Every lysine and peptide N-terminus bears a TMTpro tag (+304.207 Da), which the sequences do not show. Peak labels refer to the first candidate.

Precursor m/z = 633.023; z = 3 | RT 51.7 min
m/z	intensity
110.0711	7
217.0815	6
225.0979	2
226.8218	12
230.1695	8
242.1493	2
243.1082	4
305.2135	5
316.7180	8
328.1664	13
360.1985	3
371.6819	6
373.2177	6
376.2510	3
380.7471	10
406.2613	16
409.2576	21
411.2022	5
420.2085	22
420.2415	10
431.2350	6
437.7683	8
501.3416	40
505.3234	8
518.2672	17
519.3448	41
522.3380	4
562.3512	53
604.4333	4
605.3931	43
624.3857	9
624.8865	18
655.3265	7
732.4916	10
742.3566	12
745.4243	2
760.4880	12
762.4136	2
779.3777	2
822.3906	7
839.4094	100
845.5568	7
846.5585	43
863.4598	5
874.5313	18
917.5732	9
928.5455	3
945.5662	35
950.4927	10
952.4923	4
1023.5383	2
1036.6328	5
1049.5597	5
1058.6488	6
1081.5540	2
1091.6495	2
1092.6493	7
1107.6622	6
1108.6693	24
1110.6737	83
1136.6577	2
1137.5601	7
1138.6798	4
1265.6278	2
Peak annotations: 110.0711 -> imm H, 225.0979 -> SH internal, 242.1493 -> LQ internal, 243.1082 -> QGG internal, 305.2135 -> cleaved tag, 328.1664 -> y7²⁺, 360.1985 -> y4, 371.6819 -> y8²⁺, 406.2613 -> b1, 411.2022 -> y9-H2O²⁺, 420.2085 -> y9²⁺, 431.2350 -> y5, 518.2672 -> y6, 519.3448 -> b2, 604.4333 -> a3, 655.3265 -> y7, 732.4916 -> a4, 742.3566 -> y8, 760.4880 -> b4, 822.3906 -> y9-NH3, 839.4094 -> y9, 874.5313 -> b6, 917.5732 -> a7, 928.5455 -> b7-NH3, 945.5662 -> b7, 952.4923 -> y10, 1023.5383 -> y11, 1058.6488 -> b8, 1138.6798 -> b9-NH3, 1265.6278 -> y14
Proposed sequence: TLLQGGAIPSHSAGGAR - firm
Formula: C75[13C]7H138N24[15N]2O25
Theoretical neutral mass: 1896.0502 Da
Bonds covered: 12 of 16
Protein's organism: Bdellovibrio bacteriovorus
Stretches of unproven order: G14-R17

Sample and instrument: enzyme=trypsin. Spectra were acquired on Orbitrap Fusion Lumos.